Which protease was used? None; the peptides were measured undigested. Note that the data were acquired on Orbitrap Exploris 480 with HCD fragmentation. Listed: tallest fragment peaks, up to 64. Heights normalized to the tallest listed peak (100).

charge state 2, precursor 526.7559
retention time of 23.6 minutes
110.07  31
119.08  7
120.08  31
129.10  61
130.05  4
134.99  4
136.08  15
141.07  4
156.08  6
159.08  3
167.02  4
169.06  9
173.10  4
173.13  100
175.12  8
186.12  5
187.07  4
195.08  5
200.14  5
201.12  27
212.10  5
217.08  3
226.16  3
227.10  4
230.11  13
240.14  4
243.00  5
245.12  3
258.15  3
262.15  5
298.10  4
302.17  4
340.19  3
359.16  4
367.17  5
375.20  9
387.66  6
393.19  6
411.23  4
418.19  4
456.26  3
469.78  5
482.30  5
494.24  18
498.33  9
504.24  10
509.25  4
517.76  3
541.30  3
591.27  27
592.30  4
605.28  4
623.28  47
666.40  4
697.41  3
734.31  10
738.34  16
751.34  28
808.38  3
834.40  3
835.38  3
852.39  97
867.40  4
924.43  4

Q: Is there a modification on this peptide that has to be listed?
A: Modifications to report: none.

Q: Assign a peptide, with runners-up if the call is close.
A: SITQETMSR
Reliability: 0.99

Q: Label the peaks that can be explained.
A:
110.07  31 n/a
119.08  7 n/a
120.08  31 n/a
129.10  61 n/a
130.05  4 n/a
134.99  4 n/a
136.08  15 n/a
141.07  4 n/a
156.08  6 n/a
159.08  3 n/a
167.02  4 n/a
169.06  9 n/a
173.10  4 n/a
173.13  100 a2
175.12  8 y1
186.12  5 n/a
187.07  4 n/a
195.08  5 n/a
200.14  5 n/a
201.12  27 b2
212.10  5 int(TQ-H2O)
217.08  3 n/a
226.16  3 n/a
227.10  4 n/a
230.11  13 int(TQ)
240.14  4 n/a
243.00  5 n/a
245.12  3 n/a
258.15  3 n/a
262.15  5 y2
298.10  4 n/a
302.17  4 b3
340.19  3 n/a
359.16  4 n/a
367.17  5 y6-H2O(2+)
375.20  9 n/a
387.66  6 n/a
393.19  6 y3
411.23  4 n/a
418.19  4 y7-NH3(2+)
456.26  3 n/a
469.78  5 n/a
482.30  5 n/a
494.24  18 y4
498.33  9 n/a
504.24  10 n/a
509.25  4 n/a
517.76  3 precursor-H2O(2+)
541.30  3 n/a
591.27  27 n/a
592.30  4 n/a
605.28  4 n/a
623.28  47 y5
666.40  4 n/a
697.41  3 n/a
734.31  10 y6-NH3
738.34  16 n/a
751.34  28 y6
808.38  3 n/a
834.40  3 n/a
835.38  3 n/a
852.39  97 y7
867.40  4 n/a
924.43  4 n/a
Likely also present: EGEFSEARE/2 at m/z 527.23, with 187.07: b2 | 375.20: y3 | 504.24: y4 | 591.27: y5 | 738.34: y6